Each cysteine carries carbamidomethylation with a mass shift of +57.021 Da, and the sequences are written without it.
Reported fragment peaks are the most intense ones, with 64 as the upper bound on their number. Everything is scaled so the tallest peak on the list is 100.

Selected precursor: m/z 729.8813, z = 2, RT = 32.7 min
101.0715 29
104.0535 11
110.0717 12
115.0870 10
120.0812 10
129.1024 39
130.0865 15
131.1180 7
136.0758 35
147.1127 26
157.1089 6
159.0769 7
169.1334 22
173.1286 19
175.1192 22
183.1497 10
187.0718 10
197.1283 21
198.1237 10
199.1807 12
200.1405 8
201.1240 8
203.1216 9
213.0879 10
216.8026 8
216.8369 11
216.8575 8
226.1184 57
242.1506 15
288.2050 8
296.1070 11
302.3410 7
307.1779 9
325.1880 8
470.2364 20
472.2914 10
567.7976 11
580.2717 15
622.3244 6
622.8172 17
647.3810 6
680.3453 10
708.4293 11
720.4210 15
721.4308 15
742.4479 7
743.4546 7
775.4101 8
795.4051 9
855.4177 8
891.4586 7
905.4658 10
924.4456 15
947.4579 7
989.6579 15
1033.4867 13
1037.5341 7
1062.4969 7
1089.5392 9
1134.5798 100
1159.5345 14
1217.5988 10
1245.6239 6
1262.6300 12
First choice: VPQPIENYTIER
Probability: 99%
Modifications: none | Molecular formula: C65H103N17O21 | Cleavages seen: 7 of 11 | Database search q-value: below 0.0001 | Observed mass: 1457.748 Da
Fragment matches: {"101.07": "immonium Q", "136.08": "immonium Y", "157.11": "y_1-H2O+", "169.13": "a_2+", "175.12": "y_1+", "197.13": "b_2+", "307.18": "b_3-H2O+", "325.19": "b_3+", "567.80": "y_9++", "622.82": "y_10-H2O++", "680.35": "y_11++", "795.41": "y_6+", "924.45": "y_7+", "1037.53": "y_8+", "1134.58": "y_9+", "1245.62": "y_10-NH3+", "1262.63": "y_10+"}

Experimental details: Origin (species): Giardia duodenalis assemblage B. The sample: strain: WBC6; material: trophozoites; genotype: wild type (untransfected); medium: modified TYI-S-33. The proteins were cleaved with trypsin. Spectra from Q Exactive HF, fragmentation method HCD.